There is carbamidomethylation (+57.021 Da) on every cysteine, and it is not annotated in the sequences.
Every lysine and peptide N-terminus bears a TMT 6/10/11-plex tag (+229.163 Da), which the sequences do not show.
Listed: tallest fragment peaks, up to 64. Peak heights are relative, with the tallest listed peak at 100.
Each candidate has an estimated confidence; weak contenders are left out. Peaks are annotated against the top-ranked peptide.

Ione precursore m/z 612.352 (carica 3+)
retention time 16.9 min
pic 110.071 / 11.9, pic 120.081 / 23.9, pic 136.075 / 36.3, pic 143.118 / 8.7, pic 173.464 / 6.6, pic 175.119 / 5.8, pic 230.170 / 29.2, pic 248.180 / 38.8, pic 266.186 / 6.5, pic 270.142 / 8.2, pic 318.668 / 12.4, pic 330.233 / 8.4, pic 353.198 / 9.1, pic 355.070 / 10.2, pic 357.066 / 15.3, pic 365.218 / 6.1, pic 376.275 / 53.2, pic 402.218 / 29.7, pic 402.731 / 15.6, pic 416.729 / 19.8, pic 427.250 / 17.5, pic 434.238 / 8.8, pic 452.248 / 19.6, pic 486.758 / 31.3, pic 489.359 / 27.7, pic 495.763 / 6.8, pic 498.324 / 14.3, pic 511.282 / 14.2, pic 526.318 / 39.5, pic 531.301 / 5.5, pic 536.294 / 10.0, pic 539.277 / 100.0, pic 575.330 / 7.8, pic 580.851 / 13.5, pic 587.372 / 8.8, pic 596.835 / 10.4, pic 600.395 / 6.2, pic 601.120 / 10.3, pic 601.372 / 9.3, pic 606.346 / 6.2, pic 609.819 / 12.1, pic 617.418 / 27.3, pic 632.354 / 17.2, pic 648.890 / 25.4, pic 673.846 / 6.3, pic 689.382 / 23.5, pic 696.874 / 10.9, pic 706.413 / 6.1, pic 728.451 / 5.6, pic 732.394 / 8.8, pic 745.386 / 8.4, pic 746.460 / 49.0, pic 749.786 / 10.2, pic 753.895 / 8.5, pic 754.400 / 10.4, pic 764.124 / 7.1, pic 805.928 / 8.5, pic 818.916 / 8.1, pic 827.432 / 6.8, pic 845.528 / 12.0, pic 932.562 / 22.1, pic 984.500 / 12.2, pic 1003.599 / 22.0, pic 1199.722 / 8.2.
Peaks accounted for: 110.071 -> imm H, 230.170 -> whole tag, 270.142 -> b3^2, 318.668 -> b4^2, 365.218 -> y4-NH3^2, 376.275 -> y1, 402.218 -> b2, 416.729 -> b6^2, 452.248 -> b7^2, 486.758 -> b8-H2O^2, 489.359 -> y2, 495.763 -> b8^2, 511.282 -> a3, 536.294 -> b9-H2O^2, 539.277 -> b3, 600.395 -> y3-NH3, 606.346 -> prec-H2O^3, 609.819 -> b10^2, 617.418 -> y3, 648.890 -> y10^2, 673.846 -> b11^2, 728.451 -> y4-H2O, 746.460 -> y4, 845.528 -> y5, 932.562 -> y6, 1003.599 -> y7, 1199.722 -> y9
Top candidate: GDHPPVASVEQLK (confidence 0.99)
Mods: only the fixed ones
Share of listed intensity explained: 55%
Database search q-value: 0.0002
Protein's organism: Chaetomium thermophilum
Precursor neutral mass: 1834.034 Da

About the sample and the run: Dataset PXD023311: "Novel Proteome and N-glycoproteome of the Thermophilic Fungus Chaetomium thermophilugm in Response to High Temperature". Sample source (organism): Thermochaetoides thermophila. Sample conditions: strain: CGMCC 3.17990; material: mycelium; medium: CCM medium; time: 3 days growth; temperature: 30, 50 and 55 °C mixed in one TMT set; fraction: 15. Protein digestion was performed with trypsin. Spectra were recorded on Q Exactive Plus using HCD fragmentation.